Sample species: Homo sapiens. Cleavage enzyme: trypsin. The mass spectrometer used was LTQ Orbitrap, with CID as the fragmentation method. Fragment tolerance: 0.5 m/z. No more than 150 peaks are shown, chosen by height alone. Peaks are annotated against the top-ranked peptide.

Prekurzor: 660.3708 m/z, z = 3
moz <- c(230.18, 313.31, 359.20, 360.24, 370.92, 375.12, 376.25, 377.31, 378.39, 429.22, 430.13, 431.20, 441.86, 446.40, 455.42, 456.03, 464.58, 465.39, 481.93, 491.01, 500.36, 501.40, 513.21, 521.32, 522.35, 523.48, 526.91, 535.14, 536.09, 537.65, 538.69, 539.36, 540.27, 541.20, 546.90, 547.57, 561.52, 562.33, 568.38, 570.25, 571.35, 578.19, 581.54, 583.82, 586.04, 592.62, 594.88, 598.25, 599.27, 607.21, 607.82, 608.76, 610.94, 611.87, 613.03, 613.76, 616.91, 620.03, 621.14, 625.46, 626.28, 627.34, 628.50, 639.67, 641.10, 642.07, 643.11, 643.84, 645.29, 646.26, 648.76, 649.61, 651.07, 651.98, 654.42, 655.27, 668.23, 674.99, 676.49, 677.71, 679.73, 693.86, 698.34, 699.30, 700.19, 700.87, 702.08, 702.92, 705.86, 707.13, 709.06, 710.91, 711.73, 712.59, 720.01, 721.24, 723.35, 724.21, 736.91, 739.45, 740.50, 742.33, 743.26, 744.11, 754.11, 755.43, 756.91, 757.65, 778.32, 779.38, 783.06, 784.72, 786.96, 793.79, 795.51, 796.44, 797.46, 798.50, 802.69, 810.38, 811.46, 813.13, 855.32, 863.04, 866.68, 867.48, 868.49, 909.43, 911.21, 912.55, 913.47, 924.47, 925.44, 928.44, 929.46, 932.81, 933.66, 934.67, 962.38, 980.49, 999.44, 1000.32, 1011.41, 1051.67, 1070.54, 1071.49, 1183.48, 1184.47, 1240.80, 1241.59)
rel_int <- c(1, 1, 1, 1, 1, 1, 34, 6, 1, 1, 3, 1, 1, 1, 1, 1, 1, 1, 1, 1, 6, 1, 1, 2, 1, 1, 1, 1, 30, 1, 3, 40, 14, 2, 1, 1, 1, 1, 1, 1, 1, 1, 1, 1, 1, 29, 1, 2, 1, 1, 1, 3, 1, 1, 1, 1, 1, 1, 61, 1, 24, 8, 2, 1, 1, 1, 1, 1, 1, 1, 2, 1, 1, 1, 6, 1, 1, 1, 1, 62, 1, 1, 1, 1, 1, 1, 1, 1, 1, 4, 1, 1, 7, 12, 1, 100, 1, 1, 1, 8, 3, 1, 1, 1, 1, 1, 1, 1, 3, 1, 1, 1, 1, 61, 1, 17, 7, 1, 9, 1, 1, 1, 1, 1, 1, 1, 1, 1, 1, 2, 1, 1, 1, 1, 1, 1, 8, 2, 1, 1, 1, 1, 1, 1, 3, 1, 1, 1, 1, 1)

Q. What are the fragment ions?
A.
* 376.25 = y1
* 539.36 = y2
* 626.28 = y3
* 739.45 = y4
* 796.44 = y5
* 430.13 = b2
* 500.36 = b8(2+)
* 1070.54 = b9
* 536.09 = b9(2+)
* 592.62 = b10(2+)
* 621.14 = b11(2+)
* 677.71 = b12(2+)
* 721.24 = b13(2+)
* 521.32 = y2-H2O
* 802.69 = b14(2+) or y14-NH3(2+)
* 654.42 = parent-H2O(3+)
* 377.31 = y1 isotope
* 431.20 = b2 isotope
* 522.35 = y2-H2O isotope
* 540.27 = y2 isotope
* 627.34 = y3 isotope
* 740.50 = y4 isotope
* 797.46 = y5 isotope
* 1071.49 = b9 isotope

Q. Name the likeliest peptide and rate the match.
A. (tmt)-EAPASGWAALGLSYK(tmt), 0.99

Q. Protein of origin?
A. Gamma-tubulin complex component 4 (TUBGCP4, Q9UGJ1), residues 444 to 458.